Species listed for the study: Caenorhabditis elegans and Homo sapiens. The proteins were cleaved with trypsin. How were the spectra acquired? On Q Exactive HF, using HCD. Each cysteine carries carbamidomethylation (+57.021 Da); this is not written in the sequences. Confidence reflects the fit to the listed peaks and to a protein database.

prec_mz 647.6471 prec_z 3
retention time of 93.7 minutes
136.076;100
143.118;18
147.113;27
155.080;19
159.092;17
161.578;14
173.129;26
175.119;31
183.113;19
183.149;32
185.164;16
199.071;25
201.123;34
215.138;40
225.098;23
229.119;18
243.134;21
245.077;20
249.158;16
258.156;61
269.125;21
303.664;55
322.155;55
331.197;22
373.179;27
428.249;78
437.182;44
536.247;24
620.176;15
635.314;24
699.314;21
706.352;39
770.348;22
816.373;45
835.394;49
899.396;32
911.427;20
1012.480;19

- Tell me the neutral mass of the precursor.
  1939.919 Da. Working: subtract the proton mass 1.00728 from the m/z, then multiply by 3.

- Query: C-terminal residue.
  Arginine, symbol R.

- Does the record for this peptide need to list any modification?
  Yes. On the peptide: oxidation on M16.

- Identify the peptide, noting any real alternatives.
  {"LSEEASQALIEAYVDM[Oxidation]R": "firm"}

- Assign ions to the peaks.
  imm. Y 136.076
y_2++ 161.578
a_2 173.129
y_1 175.119
b_2-H2O 183.113
b_2 201.123
internal IE-CO 215.138
internal IE 243.134
y_2-CH4SO 258.156
y_2 322.155
y_3 437.182
y_4 536.247
y_5-CH4SO 635.314
y_5 699.314
y_12++ 706.352
y_6 770.348
b_8 816.373
y_7-CH4SO 835.394
y_7 899.396
y_8 1012.480

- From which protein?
  DNA replication licensing factor MCM4 (MCM4, P33991, Homo sapiens), residues 702 to 718.

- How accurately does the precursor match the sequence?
  The deviation from the calculated m/z of 647.6472 is -0.1 ppm.

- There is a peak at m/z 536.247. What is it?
  The peak at m/z 536.247 belongs to y_4, i.e. the last 4 residues (VDMR), charge 1+.

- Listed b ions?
  b2 and b8.